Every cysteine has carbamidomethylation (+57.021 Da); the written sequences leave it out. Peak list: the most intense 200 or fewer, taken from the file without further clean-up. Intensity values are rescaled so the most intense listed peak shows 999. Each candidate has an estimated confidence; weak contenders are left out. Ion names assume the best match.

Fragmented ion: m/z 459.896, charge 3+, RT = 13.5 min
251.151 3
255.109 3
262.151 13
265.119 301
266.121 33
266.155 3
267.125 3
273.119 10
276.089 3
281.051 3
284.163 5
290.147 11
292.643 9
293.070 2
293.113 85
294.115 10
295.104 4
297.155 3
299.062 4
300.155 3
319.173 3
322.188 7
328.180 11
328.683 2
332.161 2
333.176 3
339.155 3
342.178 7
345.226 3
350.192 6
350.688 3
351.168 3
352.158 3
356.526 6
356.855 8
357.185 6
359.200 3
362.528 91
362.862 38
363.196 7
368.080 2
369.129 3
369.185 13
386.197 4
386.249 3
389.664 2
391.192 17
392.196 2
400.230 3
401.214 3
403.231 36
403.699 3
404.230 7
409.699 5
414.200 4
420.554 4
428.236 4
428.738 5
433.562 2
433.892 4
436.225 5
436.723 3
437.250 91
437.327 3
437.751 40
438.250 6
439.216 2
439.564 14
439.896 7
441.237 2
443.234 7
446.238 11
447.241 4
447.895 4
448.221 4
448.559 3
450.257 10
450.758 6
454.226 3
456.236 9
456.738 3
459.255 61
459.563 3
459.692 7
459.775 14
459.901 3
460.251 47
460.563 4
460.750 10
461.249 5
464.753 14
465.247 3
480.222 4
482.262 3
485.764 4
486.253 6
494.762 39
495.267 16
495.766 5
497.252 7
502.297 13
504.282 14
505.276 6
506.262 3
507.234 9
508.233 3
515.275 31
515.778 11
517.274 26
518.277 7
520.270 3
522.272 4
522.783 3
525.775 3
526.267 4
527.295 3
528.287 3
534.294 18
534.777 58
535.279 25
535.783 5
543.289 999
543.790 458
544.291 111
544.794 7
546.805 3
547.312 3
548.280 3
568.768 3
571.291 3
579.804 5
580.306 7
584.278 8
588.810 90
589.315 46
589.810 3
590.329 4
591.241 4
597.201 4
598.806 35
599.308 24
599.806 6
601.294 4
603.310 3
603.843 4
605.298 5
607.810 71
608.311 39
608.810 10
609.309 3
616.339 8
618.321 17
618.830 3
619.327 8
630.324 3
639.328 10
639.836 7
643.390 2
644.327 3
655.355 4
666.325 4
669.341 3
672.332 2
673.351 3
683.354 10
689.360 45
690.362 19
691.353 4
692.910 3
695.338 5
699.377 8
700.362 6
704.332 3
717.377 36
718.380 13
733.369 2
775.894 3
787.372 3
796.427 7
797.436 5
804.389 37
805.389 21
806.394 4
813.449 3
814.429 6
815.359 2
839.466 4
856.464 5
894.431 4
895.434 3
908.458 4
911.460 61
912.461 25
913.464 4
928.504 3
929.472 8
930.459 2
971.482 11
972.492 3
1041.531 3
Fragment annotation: 290.147 (y(2) +DR) | 403.231 (y(3) +L) | 502.297 (y(4) +V) | 359.200 (y(6)^2 +QS) | 437.250 (y(7)^2 +R) | 494.762 (y(8)^2 +D) | 543.289 (y(9)^2 +P) | 362.528 (y(9)^3) | 607.810 (y(10)^2 +E) | 293.113 (b(2) +YE) | 273.119 (y(2)-NH3) | 386.197 (y(3)-NH3) | 699.377 (y(6)-H2O) | 700.362 (y(6)-NH3) | 350.192 (y(6)-H2O^2) | 350.688 (y(6)-NH3^2) | 856.464 (y(7)-NH3) | 428.738 (y(7)-NH3^2) | 971.482 (y(8)-NH3) | 485.764 (y(8)-H2O^2) | 486.253 (y(8)-NH3^2) | 534.777 (y(9)-NH3^2) | 598.806 (y(10)-H2O^2) | 265.119 (a(2)) | 454.226 (precursor-NH3^3) | 369.185 (internal-PDR) | 584.278 (internal-PDRQS) | 266.121 (a(2) M+1) | 267.125 (a(2) M+2) | 294.115 (b(2) M+1) | 362.862 (y(9)^3 M+1) | 363.196 (y(9)^3 M+2) | 437.751 (y(7)^2 M+1) | 438.250 (y(7)^2 M+2) | 495.267 (y(8)^2 M+1) | 495.766 (y(8)^2 M+2) | 535.279 (y(9)-NH3^2 M+1) | 535.783 (y(9)-NH3^2 M+2) | 543.790 (y(9)^2 M+1) | 544.291 (y(9)^2 M+2) | 544.794 (y(9)^2 M+3) | 599.308 (y(10)-H2O^2 M+1) | 599.806 (y(10)-H2O^2 M+2) | 608.311 (y(10)^2 M+1) | 608.810 (y(10)^2 M+2) | 609.309 (y(10)^2 M+3) | 972.492 (y(8)-NH3 M+1)
Assignment: YEPDRQSVLDR
Assignment confidence: near certain
PTMs: none; Molecular formula: C58H92N18O21; Matched intensity: 69%; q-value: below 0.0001

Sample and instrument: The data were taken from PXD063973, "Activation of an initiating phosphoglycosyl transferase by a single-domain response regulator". The sample derives from Myxococcus xanthus DK 1622. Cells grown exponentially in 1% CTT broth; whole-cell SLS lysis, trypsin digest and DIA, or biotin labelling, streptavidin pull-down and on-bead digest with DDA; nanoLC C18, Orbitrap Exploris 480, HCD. Recorded for this sample: strain: DK1622 background; material: cells. The protein sample was treated with trypsin for digestion. Fragmentation: HCD; instrument: Orbitrap Exploris 480.